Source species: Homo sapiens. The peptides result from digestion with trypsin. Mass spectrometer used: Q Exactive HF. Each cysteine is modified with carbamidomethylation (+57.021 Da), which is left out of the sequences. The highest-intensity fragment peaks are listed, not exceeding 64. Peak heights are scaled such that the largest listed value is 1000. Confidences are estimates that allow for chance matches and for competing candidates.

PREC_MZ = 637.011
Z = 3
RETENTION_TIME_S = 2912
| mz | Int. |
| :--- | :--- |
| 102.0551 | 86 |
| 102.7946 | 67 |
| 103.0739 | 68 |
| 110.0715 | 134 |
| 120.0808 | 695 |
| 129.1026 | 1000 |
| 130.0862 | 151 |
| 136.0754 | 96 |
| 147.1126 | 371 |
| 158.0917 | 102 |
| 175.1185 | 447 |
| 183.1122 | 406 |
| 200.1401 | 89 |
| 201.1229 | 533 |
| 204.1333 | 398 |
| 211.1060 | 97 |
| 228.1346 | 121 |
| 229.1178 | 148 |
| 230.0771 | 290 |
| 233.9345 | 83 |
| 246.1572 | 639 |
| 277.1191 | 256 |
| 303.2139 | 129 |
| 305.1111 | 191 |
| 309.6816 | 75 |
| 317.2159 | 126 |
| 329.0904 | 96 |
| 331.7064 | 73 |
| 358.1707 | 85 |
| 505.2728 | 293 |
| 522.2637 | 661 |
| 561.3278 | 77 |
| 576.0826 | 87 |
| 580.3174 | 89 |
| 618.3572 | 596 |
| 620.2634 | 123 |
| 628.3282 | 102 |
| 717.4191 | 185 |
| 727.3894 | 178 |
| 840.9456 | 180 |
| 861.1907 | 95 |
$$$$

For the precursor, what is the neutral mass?
It comes to 1908.011 Da, via (m/z − 1.00728) × 3.

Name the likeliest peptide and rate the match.
EVVQNFAKEFVISDRK
ID confidence: 99%

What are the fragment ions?
a1 102.0551; imm F 120.0808; y1-H2O 129.1026; y1-NH3 130.0862; y1 147.1126; a2 201.1229; b2-H2O 211.1060; b2 229.1178; y2 303.2139; y5 2+ 309.6816; y4 505.2728; y5 618.3572; y6 717.4191; y12 2+ 727.3894

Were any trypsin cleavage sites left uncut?
2; cleavage was missed after K8 and R15.

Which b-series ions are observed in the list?
b2.

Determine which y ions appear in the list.
y1, y2, y4, y5, y6 and y12.

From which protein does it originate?
Coactosin-like protein (COTL1, Q14019), residues 103 to 118.